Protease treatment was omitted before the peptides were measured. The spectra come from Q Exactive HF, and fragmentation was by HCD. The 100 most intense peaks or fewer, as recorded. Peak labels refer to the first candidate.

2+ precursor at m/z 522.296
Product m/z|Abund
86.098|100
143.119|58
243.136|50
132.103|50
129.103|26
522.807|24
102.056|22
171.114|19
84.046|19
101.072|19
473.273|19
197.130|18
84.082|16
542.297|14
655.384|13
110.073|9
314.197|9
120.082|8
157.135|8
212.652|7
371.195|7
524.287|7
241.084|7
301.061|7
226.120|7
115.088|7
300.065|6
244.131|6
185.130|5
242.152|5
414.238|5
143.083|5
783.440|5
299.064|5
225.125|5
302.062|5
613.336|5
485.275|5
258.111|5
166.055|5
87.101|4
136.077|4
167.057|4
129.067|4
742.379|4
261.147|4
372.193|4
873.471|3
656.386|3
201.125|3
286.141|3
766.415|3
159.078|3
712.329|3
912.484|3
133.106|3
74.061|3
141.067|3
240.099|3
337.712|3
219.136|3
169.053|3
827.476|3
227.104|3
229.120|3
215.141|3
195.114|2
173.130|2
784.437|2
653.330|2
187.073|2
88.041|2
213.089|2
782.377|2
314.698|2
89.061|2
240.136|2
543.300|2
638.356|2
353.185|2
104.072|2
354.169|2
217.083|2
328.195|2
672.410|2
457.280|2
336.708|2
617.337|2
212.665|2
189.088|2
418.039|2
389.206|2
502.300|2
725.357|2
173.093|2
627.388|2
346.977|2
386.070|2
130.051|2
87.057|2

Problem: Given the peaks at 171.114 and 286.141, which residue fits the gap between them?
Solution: Taking the difference yields 115.027, in agreement with aspartate (D), residue mass 115.027.

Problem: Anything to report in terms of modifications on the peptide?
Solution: No, nothing to report.

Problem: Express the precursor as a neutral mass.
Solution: Multiplying (m/z − 1.00728) by 2 gives a neutral mass of 1042.577 Da.

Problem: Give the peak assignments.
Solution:
m/z 132.103: y1 +L
m/z 261.147: y2 +E
m/z 389.206: y3 +Q
m/z 873.471: y7
m/z 171.114: b2 +GL
m/z 286.141: b3 +D
m/z 414.238: b4 +K
m/z 542.297: b5 +Q
m/z 655.384: b6 +I
m/z 328.195: b6(2+)
m/z 783.440: b7 +Q
m/z 912.484: b8 +E
m/z 243.136: y2-H2O
m/z 371.195: y3-H2O
m/z 524.287: b5-H2O
m/z 638.356: b6-NH3
m/z 766.415: b7-NH3
m/z 143.119: a2
m/z 627.388: a6
m/z 201.125: internal LD-CO
m/z 229.120: internal LD
m/z 240.099: internal QE-H2O
m/z 242.152: internal QI
m/z 244.131: internal DK
m/z 258.111: internal QE
m/z 372.193: internal DKQ
m/z 485.275: internal LDKQ
m/z 84.046: imm(E-H2O)
m/z 84.082: imm(K-NH3)
m/z 86.098: imm(L/I)
m/z 88.041: imm(D)
m/z 101.072: imm(Q)
m/z 102.056: imm(E)
m/z 87.101: imm(L/I) iso1
m/z 133.106: y1 iso1
m/z 543.300: b5 iso1
m/z 656.386: b6 iso1
m/z 784.437: b7 iso1

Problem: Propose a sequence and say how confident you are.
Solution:
- GLDKQIQEL [secure]

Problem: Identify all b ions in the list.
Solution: b2, b3, b4, b5, b6, b7 and b8.

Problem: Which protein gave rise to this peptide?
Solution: 26S proteasome regulatory subunit 6A (PSMC3, P17980), residues 190 to 198.

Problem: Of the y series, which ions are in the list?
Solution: y1, y2, y3 and y7.